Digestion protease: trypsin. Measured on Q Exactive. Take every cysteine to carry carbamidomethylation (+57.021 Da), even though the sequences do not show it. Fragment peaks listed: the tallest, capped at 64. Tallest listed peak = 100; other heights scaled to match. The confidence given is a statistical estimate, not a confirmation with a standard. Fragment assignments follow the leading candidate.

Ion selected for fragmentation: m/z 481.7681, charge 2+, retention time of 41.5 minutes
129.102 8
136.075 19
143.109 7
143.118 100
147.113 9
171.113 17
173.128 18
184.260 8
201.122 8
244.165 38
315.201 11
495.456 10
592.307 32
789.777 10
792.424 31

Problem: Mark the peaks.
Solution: y1 +K at 147.113 | y2 +P at 244.165 | y3 +A at 315.201 | y5 +YN at 592.307 | y7 +SL at 792.424 | b2 +GL at 171.113 | y1-H2O at 129.102 | a2 at 143.118 | internal LS-CO at 173.128 | internal LS at 201.122 | immonium Y at 136.075

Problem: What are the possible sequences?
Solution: GLSLYNAPK (confidence 99%)

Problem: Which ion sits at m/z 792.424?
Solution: Peak at m/z 792.424, assigned y7: the last 7 residues (SLYNAPK), charge 1+.